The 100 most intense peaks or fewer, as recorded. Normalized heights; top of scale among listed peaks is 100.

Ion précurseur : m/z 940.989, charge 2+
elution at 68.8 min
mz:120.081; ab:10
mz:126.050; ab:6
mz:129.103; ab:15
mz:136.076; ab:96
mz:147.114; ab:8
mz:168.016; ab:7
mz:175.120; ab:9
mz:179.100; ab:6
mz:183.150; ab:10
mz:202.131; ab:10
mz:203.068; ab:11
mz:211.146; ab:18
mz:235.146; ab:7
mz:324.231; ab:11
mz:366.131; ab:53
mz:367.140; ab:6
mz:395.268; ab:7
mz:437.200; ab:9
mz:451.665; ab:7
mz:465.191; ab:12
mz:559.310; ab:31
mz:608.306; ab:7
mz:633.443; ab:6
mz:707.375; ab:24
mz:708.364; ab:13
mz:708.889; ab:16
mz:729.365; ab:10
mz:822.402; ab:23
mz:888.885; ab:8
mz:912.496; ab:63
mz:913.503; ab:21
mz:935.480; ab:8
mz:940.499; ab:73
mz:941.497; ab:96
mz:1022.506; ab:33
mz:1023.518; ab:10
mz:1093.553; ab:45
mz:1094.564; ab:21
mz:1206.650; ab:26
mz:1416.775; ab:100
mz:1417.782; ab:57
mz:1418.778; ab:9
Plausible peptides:
- SDYVPLIASIDVGTTSSR 0.99
Molecular formula: C81H133N21O30 | Intensity explained: 59% | Source protein: Glycerol kinase (GUT1, P32190) | Protein positions: 43-60 | Order not fixed by the main ion series: S1-D2, P5-L6, G13-S17
Interpreted peaks: 1416.775 (y14), 136.076 (Y immonium), 1417.782 (y14 iso1), 366.131 (b3), 1093.553 (y11), 1022.506 (y10), 1206.650 (y12), 707.375 (y7), 822.402 (y8), 1094.564 (y11 iso1), 211.146 (internal PL), 708.889 (y14 2+), 465.191 (b4), 203.068 (b2), 324.231 (internal PLI), 1023.518 (y10 iso1), 183.150 (internal PL-CO), 175.120 (y1), 1418.778 (y14 iso2), 935.480 (y9), 395.268 (internal PLIA), 608.306 (y6)

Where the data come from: Species sampled: Saccharomyces cerevisiae. The sample: material: mitochondria; genotype: fmp40 deletion; method: Orbitrap Exploris 480, DDA positive mode. Proteins were cut into peptides with trypsin. The spectra were recorded with HCD fragmentation.